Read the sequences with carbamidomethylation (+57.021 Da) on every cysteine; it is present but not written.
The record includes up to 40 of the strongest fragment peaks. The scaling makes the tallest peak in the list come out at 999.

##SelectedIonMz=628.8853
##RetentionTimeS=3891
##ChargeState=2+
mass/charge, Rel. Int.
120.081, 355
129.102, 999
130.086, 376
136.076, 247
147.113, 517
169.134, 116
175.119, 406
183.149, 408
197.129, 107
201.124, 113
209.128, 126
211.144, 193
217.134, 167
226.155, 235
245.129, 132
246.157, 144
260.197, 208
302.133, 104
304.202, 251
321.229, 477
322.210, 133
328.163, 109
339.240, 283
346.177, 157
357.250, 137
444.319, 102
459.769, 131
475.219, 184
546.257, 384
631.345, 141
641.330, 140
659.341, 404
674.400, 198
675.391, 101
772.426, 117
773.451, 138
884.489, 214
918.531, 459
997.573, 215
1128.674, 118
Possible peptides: {"KPLPFTEALIK": 0.99}
PTMs: none | Calculated monoisotopic mass: 1255.7540 Da | Share of listed intensity explained: 74% | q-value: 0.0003 | Species: Treponema denticola | Observed mass: 1255.756 Da
Marked peaks: 129.102 is y1-H2O, 147.113 is y1, 321.229 is b3-H2O, 918.531 is y8, 183.149 is internal PL-CO, 659.341 is internal PFTEAL, 546.257 is internal PFTEA, 130.086 is y1-NH3, 120.081 is imm(F), 339.240 is b3, 226.155 is b2, 997.573 is b9, 884.489 is b8, 260.197 is y2, 211.144 is internal PL, 475.219 is internal PFTE, 217.134 is internal PF-CO, 346.177 is internal PFT, 322.210 is b3-NH3, 245.129 is internal PF, 459.769 is y8++, 209.128 is b2-NH3, 1128.674 is y10, 302.133 is internal TEA, 444.319 is y4

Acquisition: The sample was sourced from Treponema denticola ATCC 35405. Recorded for this sample: strain: ATCC 35405. The proteins had been digested by trypsin. Acquired on Q Exactive with HCD.